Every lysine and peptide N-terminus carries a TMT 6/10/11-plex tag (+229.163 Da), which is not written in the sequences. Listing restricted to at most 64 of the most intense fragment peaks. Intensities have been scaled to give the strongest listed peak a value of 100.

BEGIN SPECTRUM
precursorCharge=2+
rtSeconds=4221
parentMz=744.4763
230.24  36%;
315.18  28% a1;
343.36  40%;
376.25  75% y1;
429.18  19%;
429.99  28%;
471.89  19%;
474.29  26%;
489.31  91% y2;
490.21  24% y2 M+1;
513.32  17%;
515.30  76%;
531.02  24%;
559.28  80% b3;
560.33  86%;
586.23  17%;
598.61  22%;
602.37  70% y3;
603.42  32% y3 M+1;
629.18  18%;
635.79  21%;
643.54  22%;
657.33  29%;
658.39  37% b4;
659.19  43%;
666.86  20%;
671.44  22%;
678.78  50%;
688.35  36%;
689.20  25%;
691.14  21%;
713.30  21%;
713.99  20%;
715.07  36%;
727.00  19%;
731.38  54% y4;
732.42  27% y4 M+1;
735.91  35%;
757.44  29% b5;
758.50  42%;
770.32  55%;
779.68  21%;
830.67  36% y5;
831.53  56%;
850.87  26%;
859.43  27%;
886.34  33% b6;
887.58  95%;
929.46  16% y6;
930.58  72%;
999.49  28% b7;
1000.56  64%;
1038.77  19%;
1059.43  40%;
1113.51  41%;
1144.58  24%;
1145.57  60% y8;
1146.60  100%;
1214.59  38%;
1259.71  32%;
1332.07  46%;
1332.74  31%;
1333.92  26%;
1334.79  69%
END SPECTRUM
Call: ISEVVELLK, very high
Elemental formula: C63[13C]8H124N12[15N]2O19; Theoretical neutral mass: 1486.9376 Da; Precursor mass error: +0.3 ppm; Explained intensity: 29%; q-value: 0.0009; Protein: DNA mismatch repair protein Msh6 (MSH6, P52701); Location: 805-813; Protein's organism: Homo sapiens; Measured neutral mass: 1486.938 Da; Stretches of unproven order: S2-E3

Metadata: Sample source (organism): Homo sapiens. Biotin labelling of BioID2-DPR expressing HEK293T cells, streptavidin bead pull-down, on-bead trypsin digestion, C18 desalting, TMT labelling; 50 cm EASY-spray column, Orbitrap Fusion Lumos, MultiNotch MS3. Experimental condition: strain: HEK293T; material: cells; extract: streptavidin pull-down of biotinylated proteins; mixed conditions: BioID2 alone, BioID2-polyGP, -polyGA, -polyPA, -polyGR, -polyPR, pools. enzyme=trypsin. Setup: Orbitrap Fusion Lumos, CID. Fragments were measured at unit resolution, so match them within 0.5 m/z.